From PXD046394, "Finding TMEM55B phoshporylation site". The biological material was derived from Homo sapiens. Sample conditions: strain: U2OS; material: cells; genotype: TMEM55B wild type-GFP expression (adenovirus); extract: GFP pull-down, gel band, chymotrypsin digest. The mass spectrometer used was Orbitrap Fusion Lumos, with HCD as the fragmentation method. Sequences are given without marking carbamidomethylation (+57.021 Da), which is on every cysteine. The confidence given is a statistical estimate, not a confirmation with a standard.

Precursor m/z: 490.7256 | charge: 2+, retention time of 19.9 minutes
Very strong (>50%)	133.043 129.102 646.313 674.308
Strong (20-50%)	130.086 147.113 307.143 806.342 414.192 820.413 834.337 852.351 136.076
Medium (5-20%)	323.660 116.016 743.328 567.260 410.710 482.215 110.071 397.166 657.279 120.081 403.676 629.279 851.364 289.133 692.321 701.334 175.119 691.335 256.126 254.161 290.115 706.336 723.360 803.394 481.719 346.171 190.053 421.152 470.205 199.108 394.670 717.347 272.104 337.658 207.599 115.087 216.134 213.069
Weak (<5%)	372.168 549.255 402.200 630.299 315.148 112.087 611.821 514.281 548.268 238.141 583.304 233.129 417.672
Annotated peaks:
112.087	imm R-NH3
129.102	y1-H2O
130.086	y1-NH3
133.043	a1
136.076	imm Y
147.113	y1
254.161	PR internal
256.126	b4 2+
289.133	y2-H2O
290.115	y2-NH3
307.143	y2
337.658	b5 2+
397.166	b3-NH3
402.200	y6-NH3 2+
410.710	y6 2+
414.192	b3
417.672	b6 2+
421.152	PYC internal
470.205	y3
481.719	precursor-H2O 2+
482.215	precursor-NH3 2+
514.281	PRPY internal
567.260	y4
646.313	a5
657.279	b5-NH3
674.308	b5
706.336	y5-NH3
723.360	y5
803.394	y6-NH3
806.342	a6
820.413	y6
834.337	b6
Rank 1: CPRPYCK (0.99)
Chemical formula: C41H65N13O11S2
Backbone bonds with an ion: 6 of 6
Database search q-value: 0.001
Species: Homo sapiens
Observed mass: 979.437 Da
Stretches of unproven order: none